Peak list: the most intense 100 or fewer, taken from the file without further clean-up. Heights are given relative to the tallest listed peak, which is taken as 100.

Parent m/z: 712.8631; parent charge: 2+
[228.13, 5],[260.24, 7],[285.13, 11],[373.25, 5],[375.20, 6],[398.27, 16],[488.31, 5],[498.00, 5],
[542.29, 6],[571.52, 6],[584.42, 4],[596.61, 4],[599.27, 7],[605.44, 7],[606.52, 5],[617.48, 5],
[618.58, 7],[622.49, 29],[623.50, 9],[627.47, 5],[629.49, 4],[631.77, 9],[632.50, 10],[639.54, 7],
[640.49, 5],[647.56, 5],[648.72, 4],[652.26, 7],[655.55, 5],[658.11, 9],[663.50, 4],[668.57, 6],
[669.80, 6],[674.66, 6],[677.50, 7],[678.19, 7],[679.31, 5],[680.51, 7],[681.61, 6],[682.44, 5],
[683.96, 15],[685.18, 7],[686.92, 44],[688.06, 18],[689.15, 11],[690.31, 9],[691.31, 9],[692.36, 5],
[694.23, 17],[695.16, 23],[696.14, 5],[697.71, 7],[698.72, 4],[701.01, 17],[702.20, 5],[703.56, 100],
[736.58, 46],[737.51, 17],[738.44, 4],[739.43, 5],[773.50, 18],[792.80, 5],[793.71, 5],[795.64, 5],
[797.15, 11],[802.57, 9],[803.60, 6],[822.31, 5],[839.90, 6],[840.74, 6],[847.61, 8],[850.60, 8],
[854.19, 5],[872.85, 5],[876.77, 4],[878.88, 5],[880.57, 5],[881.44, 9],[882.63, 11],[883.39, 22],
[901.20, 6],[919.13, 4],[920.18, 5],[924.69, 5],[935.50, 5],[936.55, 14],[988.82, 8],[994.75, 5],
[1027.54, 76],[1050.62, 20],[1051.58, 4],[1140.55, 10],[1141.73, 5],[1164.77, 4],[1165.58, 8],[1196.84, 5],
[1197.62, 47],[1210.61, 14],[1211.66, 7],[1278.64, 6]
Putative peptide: [Carbamidomethyl]-GIFNYDNANVLK, probability 0.65
Peaks accounted for:
- 228.13: b2
- 260.24: y2
- 375.20: b3
- 652.26: b5
- 703.56: parent-H2O^2
- 773.50: y7
- 881.44: b7
- 935.50: b8-NH3
- 936.55: y8
- 1050.62: y9
- 1051.58: y9 isotope
- 1165.58: b10
- 1197.62: y10
- 1278.64: b11

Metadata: The biological material was derived from Staphylococcus aureus subsp. aureus str. Newman. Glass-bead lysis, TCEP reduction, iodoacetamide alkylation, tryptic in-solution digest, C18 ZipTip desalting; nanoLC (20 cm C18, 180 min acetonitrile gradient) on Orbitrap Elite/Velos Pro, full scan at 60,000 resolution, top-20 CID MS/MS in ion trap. Recorded for this sample: strain: Newman; material: cells; medium: chemically defined medium without methionine; treatment: methionine addition after methionine deprivation; dose: 10 mM methionine; time: 60 min after methionine addition; method: Orbitrap Elite, label-free. Digestion: trypsin. MS/MS fragmentation: CID. Expect fragment mass errors of up to 0.5 m/z.